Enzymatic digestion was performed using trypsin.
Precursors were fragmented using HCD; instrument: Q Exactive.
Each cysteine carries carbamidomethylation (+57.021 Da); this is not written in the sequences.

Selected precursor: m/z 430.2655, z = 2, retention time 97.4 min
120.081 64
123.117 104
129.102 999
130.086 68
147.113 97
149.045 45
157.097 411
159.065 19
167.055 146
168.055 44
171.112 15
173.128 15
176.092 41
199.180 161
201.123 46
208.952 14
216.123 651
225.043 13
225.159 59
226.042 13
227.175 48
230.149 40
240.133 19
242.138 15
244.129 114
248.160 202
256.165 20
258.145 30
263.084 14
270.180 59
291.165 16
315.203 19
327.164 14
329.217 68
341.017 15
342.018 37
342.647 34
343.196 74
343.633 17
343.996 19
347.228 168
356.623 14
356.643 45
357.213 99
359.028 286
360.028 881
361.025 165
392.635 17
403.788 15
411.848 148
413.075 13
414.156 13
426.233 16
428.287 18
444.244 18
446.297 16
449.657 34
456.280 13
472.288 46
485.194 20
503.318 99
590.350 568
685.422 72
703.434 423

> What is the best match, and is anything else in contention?
1. [Carbamyl]-ILSGVVTK (90%)

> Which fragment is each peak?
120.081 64 n/a
123.117 104 n/a
129.102 999 a1
130.086 68 y1-NH3
147.113 97 y1
149.045 45 n/a
157.097 411 b1
159.065 19 n/a
167.055 146 n/a
168.055 44 n/a
171.112 15 n/a
173.128 15 int. LS-CO
176.092 41 n/a
199.180 161 n/a
201.123 46 int. LS
208.952 14 n/a
216.123 651 n/a
225.043 13 n/a
225.159 59 n/a
226.042 13 n/a
227.175 48 n/a
230.149 40 y2-H2O
240.133 19 int. LSG-H2O
242.138 15 n/a
244.129 114 int. SGV
248.160 202 y2
256.165 20 int. GVV
258.145 30 int. LSG
263.084 14 n/a
270.180 59 b2
291.165 16 n/a
315.203 19 n/a
327.164 14 n/a
329.217 68 a3
341.017 15 n/a
342.018 37 n/a
342.647 34 n/a
343.196 74 int. SGVV
343.633 17 n/a
343.996 19 n/a
347.228 168 y3
356.623 14 n/a
356.643 45 n/a
357.213 99 b3
359.028 286 n/a
360.028 881 n/a
361.025 165 n/a
392.635 17 n/a
403.788 15 n/a
411.848 148 n/a
413.075 13 n/a
414.156 13 n/a
426.233 16 n/a
428.287 18 y4-H2O
444.244 18 n/a
446.297 16 y4
449.657 34 n/a
456.280 13 n/a
472.288 46 n/a
485.194 20 n/a
503.318 99 y5
590.350 568 y6
685.422 72 y7-H2O
703.434 423 y7

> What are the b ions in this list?
b1, b2 and b3.

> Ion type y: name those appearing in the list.
y1, y2, y3, y4, y5, y6 and y7.

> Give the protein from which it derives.
Small ribosomal subunit protein uS17 (RPS11, P62280), residues 72 to 79.